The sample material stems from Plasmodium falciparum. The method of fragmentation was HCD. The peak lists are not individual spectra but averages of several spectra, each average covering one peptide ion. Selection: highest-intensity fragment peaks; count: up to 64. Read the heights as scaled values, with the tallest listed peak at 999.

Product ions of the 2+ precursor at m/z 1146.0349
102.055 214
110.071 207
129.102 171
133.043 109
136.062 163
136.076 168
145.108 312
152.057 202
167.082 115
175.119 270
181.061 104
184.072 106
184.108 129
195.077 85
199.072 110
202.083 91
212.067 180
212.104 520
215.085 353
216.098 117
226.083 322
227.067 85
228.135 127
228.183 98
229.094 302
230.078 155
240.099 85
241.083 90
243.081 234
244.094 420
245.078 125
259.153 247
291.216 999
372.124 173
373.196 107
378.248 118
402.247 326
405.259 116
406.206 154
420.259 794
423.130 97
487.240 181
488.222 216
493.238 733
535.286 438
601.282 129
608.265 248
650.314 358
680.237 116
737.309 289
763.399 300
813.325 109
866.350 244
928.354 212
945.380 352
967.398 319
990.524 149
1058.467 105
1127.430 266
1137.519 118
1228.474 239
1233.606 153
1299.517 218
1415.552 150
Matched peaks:
y(1)	291.216
y(2)	420.259
y(3)	535.286
y(4)	650.314
y(5)	763.399
y(7)	990.524
y(9)	1233.606
b(1)	259.153
b(2)	373.196
b(3)	487.240
b(4)	601.282
b(7)	945.380
b(8)	1058.467
y(2)-H2O	402.247
b(6)-NH3	813.325
b(7)-NH3	928.354
p-NH3 2+	1137.519
Imm-E	102.055
intact tag	145.108
Peptide: [+144.1021]-NNNNNDDINENIIDDEK[+144.1021] [99%]
Modified residues: an iTRAQ 4-plex tag on the N-terminus and an iTRAQ 4-plex tag on K17 | Calculated monoisotopic mass: 2290.0553 Da | Intensity explained: 39% | Cleavages seen: 12 of 16